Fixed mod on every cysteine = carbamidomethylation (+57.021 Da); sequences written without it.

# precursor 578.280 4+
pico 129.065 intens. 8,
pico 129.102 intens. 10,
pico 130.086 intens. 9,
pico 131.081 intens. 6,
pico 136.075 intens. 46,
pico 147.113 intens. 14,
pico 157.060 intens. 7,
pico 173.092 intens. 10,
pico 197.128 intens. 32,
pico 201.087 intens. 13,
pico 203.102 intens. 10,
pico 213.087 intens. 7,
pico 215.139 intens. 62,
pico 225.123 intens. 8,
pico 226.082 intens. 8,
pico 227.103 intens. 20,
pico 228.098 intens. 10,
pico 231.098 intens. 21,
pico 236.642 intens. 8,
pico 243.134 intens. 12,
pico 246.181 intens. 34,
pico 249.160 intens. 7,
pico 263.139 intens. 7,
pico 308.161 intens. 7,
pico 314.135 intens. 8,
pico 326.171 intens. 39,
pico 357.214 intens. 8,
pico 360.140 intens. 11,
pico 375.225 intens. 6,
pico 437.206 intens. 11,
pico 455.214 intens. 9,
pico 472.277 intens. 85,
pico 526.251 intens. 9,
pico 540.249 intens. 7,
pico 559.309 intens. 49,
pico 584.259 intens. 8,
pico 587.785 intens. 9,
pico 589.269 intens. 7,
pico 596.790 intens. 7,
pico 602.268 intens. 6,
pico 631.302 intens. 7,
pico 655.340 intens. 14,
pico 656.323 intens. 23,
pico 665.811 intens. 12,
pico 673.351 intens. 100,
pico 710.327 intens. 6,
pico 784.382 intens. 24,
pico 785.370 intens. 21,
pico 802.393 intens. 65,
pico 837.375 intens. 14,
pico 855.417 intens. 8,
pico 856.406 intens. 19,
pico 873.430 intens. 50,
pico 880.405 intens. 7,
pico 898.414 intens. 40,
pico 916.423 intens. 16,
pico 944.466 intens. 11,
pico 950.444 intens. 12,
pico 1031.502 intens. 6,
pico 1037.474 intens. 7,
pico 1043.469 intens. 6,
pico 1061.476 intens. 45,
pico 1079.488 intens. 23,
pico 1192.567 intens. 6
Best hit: EITEEGKEYLSSAAENSPEVK
Confidence: 99%
Lower-ranked matches: none
PTMs: none
Monoisotopic mass: 2309.0911 Da
Explained intensity: 83%
Backbone bonds with an ion: 15 of 20
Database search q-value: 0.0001
Taxon: Pisum sativum
Residues the ladder does not order: E1-I2, T3-E5, G6-E8
Annotation: 673.351 = y6; 472.277 = y4; 802.393 = y7; 215.139 = a2; 873.430 = y8; 559.309 = y5; 136.075 = immonium Y; 1061.476 = b9-18; 898.414 = b8-18; 326.171 = b3-18; 246.181 = y2; 784.382 = y7-18; 1079.488 = b9; 231.098 = internal TE; 785.370 = y7-17; 227.103 = internal PE; 856.406 = y8-17; 916.423 = b8; 147.113 = y1; 655.340 = y6-18; 201.087 = internal AE; 243.134 = b2; 944.466 = y9; 360.140 = internal TEE; 129.102 = y1-18; 203.102 = internal TE-28; 173.092 = internal AE-28; 130.086 = y1-17; 455.214 = b4-18; 587.785 = b10-18^2+; 855.417 = y8-18; 225.123 = b2-18; 314.135 = internal SPE; 236.642 = y4^2+; 584.259 = b5-18; 357.214 = y3-18; 540.249 = b9^2+; 596.790 = b10^2+; 631.302 = b11-18^2+; 213.087 = internal TE-18; 1031.502 = y10; 602.268 = b5; 1192.567 = b10; 375.225 = y3

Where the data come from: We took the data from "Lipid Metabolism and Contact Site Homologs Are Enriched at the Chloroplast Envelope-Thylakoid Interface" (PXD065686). Taxon: Lathyrus oleraceus. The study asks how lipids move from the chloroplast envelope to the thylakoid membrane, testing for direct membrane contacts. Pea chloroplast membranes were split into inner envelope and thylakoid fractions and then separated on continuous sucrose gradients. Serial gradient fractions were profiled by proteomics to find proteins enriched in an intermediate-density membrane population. Digestion enzyme: trypsin. The mass spectrometer was Orbitrap Eclipse.